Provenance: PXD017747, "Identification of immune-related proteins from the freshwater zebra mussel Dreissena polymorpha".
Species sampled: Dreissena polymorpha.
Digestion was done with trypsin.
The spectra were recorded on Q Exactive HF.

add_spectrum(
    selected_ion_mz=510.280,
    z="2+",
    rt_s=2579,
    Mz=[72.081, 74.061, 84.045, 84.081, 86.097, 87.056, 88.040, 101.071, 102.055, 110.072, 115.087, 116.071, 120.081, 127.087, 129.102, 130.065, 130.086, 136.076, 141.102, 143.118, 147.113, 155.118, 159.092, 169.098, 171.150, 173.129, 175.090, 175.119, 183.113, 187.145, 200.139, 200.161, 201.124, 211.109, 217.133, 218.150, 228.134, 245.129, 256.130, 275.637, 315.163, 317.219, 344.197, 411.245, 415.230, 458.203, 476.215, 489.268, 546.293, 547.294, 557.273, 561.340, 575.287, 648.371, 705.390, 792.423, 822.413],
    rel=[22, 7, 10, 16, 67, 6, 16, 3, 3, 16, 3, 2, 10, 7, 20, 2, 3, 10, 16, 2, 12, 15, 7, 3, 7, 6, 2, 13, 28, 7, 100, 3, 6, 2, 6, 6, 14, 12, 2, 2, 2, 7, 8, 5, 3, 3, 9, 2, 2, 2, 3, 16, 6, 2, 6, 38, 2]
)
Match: NISGSPFVAK
Est. probability: 99%
Chemical formula: C46H74N12O14
Monoisotopic mass: 1018.5447 Da
Protein match: Uncharacterized protein (DPMN_118122, A0A9D4JN80)
Protein positions: 3137-3146
Taxon: Dreissena polymorpha
Precursor neutral mass: 1018.545 Da
Fragment ions:
- 72.081: immonium V
- 84.081: immonium K-NH3
- 86.097: immonium L/I
- 87.056: a1
- 120.081: immonium F
- 129.102: y1-H2O
- 130.086: y1-NH3
- 147.113: y1
- 200.139: a2
- 201.124: y2-NH3
- 211.109: b2-NH3
- 217.133: internal-PF-CO
- 218.150: y2
- 228.134: b2
- 245.129: internal-PF
- 315.163: b3
- 317.219: y3
- 344.197: y7-H2O^2
- 561.340: y5
- 648.371: y6
- 705.390: y7
- 792.423: y8